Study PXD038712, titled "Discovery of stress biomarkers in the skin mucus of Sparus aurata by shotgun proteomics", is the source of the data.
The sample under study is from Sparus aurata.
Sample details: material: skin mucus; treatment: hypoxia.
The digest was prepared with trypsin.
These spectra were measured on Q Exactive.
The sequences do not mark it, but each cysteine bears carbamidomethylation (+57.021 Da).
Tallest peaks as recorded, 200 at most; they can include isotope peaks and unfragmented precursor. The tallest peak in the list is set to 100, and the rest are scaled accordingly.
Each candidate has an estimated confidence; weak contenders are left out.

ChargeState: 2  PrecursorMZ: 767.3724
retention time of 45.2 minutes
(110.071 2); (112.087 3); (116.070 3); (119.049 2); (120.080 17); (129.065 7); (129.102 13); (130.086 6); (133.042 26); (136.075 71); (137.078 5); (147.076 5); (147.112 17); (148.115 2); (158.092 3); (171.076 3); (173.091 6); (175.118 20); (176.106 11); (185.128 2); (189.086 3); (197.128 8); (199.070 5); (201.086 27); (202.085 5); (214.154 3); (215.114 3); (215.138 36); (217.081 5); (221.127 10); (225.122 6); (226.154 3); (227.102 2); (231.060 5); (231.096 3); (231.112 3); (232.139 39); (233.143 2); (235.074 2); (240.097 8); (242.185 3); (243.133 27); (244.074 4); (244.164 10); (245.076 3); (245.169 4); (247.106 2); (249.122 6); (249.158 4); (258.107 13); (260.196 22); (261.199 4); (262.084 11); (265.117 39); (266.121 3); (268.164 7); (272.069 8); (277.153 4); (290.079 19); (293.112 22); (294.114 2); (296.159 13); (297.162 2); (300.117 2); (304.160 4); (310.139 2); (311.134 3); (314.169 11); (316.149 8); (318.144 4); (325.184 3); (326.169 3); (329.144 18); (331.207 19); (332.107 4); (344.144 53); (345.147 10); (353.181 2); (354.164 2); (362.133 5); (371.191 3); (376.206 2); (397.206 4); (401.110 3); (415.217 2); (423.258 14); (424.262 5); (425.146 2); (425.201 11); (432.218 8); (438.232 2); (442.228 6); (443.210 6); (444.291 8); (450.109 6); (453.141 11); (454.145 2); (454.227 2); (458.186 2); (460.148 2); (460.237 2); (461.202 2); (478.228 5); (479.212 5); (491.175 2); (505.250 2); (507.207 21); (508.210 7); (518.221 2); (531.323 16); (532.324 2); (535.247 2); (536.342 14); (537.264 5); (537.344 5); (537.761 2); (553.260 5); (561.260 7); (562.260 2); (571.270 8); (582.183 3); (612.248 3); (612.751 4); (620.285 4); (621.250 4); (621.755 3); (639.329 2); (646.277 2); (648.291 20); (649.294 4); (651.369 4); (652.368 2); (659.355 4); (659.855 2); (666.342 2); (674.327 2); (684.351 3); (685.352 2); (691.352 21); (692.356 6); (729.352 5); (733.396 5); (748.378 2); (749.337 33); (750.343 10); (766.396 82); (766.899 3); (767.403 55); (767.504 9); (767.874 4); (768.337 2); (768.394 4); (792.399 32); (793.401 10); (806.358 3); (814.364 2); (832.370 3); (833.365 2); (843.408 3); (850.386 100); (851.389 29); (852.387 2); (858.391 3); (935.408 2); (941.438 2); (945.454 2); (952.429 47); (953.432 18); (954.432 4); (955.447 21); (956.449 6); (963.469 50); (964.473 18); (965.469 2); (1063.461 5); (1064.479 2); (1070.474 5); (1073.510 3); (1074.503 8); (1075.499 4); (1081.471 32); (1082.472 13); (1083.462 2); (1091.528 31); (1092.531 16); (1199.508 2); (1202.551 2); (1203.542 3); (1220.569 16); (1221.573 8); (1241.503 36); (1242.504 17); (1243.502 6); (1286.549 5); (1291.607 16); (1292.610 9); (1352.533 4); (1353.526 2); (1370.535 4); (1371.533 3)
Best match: ELAEQITTSEQER
Posterior probability: 99%
Next best: -
Modified residues: none
Chemical formula: C62H104N18O27
Calculated mass: 1532.7318 Da
Error: -1.0 ppm
Bonds covered: 11 of 12
Protein: Uncharacterized LOC115582431 (LOC115582431, A0A671USS1)
Protein positions: 488-500
Neutral mass: 1532.730 Da
Peaks accounted for: [(175.118, "y1 +R"), (304.160, "y2 +E"), (432.218, "y3 +Q"), (561.260, "y4 +E"), (648.291, "y5 +S"), (749.337, "y6 +T"), (850.386, "y7 +T"), (963.469, "y8 +I"), (1091.528, "y9 +Q"), (1220.569, "y10 +E"), (1291.607, "y11 +A"), (243.133, "b2 +EL"), (314.169, "b3 +A"), (443.210, "b4 +E"), (571.270, "b5 +Q"), (684.351, "b6 +I"), (158.092, "y1-NH3"), (832.370, "y7-H2O"), (945.454, "y8-H2O"), (1073.510, "y9-H2O"), (1074.503, "y9-NH3"), (537.264, "y9-H2O(2+)"), (1202.551, "y10-H2O"), (1203.542, "y10-NH3"), (225.122, "b2-H2O"), (296.159, "b3-H2O"), (425.201, "b4-H2O"), (553.260, "b5-H2O"), (666.342, "b6-H2O"), (215.138, "a2"), (415.217, "a4"), (311.134, "internal AEQ-H2O"), (329.144, "internal AEQ"), (353.181, "internal EQI-H2O"), (371.191, "internal EQI"), (442.228, "internal LAEQ"), (112.087, "Imm-R-NH3"), (297.162, "b3-H2O 13C"), (537.761, "y9-H2O(2+) 13C"), (562.260, "y4 13C"), (649.294, "y5 13C"), (685.352, "b6 13C"), (750.343, "y6 13C"), (851.389, "y7 13C"), (852.387, "y7 13C2"), (964.473, "y8 13C"), (965.469, "y8 13C2"), (1075.499, "y9-NH3 13C"), (1092.531, "y9 13C"), (1221.573, "y10 13C"), (1292.610, "y11 13C")]
Probable second peptide in the scan: YECECTCSLVGR/2 at m/z 767.31, with y2 232.139, b2 293.112, y3 331.207, y4 444.291, b3 453.141, y5 531.323, b4 582.183, y6 691.352, y7 792.399, y8 952.429, y9 1081.471, y10 1241.503, y11 1370.535